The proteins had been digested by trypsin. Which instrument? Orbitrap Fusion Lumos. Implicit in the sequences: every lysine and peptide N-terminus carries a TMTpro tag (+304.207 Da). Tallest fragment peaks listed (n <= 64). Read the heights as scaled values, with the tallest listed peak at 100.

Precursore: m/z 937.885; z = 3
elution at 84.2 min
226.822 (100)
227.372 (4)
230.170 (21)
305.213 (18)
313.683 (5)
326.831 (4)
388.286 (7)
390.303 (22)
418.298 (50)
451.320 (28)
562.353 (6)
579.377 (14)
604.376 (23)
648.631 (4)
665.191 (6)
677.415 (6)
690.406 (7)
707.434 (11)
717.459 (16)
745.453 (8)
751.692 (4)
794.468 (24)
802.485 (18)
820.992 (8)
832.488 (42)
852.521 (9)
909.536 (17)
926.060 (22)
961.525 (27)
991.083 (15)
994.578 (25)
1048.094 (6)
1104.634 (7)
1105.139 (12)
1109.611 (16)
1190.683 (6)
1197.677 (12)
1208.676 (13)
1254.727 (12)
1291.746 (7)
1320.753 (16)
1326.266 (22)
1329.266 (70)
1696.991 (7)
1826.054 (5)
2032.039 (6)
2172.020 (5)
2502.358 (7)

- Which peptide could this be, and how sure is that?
  LWLDEPLKVDSLSQQK
Chance of being right: 99%

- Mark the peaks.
  418.30 b1, 832.49 b4, 451.32 y1, 961.53 b5, 994.58 y6, 794.47 y4, 604.38 b2, 390.30 a1, 926.06 y11++, 802.49 b8++, 305.21 tag ion, 909.54 b10++, 717.46 b3, 1109.61 y7, 579.38 y2, 1208.68 y8, 1197.68 y15++, 1105.14 y14++ M+1, 707.43 y3, 820.99 y9++, 690.41 y3-NH3, 1104.63 y14++, 562.35 y2-NH3, 1048.09 y13++

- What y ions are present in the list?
  y1, y2, y3, y4, y6, y7, y8, y9, y11, y13, y14 and y15.

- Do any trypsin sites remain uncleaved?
  1 missed, following K8.